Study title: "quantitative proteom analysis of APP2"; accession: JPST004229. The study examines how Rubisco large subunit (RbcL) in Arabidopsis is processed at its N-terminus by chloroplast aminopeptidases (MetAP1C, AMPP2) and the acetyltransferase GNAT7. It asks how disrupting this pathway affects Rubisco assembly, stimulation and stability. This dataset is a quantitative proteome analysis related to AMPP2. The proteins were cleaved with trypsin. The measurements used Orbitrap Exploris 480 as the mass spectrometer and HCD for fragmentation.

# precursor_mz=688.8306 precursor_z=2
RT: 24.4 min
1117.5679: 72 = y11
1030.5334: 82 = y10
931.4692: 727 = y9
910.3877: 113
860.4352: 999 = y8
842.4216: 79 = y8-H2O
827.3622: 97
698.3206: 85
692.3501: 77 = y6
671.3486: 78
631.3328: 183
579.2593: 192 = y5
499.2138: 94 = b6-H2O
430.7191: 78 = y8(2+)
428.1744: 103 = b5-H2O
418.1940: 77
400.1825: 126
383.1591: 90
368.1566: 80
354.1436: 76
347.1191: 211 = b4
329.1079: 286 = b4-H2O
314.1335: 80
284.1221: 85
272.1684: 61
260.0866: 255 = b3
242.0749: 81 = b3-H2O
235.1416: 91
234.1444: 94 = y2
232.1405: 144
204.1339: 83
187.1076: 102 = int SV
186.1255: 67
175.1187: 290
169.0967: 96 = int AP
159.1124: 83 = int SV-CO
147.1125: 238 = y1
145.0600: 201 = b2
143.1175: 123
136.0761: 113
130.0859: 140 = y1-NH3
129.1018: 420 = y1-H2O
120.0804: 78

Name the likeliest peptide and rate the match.
SGDSVAPAISEESK (0.99)

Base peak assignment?
The annotation at m/z 860.4352 is y8, which stands for the last 8 residues (PAISEESK), charge 1+.